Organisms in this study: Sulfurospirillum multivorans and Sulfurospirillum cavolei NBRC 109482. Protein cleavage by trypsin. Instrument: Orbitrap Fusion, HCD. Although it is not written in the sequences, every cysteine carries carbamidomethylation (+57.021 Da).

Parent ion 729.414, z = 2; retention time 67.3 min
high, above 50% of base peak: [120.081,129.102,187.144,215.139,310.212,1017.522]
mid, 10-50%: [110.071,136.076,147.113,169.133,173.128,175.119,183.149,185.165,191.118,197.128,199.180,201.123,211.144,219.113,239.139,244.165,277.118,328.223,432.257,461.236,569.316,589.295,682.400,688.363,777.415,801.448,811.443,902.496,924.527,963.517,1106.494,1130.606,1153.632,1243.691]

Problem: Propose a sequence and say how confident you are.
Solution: ITLLDTLVQGEGAK
P(correct): 99%

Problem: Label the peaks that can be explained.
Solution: 129.102: y1-H2O, 147.113: y1, 187.144: a2, 197.128: b2-H2O, 201.123: y2-NH3, 215.139: b2, 310.212: b3-H2O, 328.223: b3, 461.236: y5, 589.295: y6, 688.363: y7, 801.448: y8, 902.496: y9, 1017.522: y10, 1130.606: y11, 1243.691: y12

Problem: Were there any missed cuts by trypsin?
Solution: No missed sites.

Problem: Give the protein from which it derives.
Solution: Exodeoxyribonuclease 7 large subunit (xseA, A0AA86DYQ4, Sulfurospirillum multivorans), residues 164 to 177.

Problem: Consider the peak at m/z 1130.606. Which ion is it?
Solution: Peak at m/z 1130.606, assigned y11: the last 11 residues (LDTLVQGEGAK), charge 1+.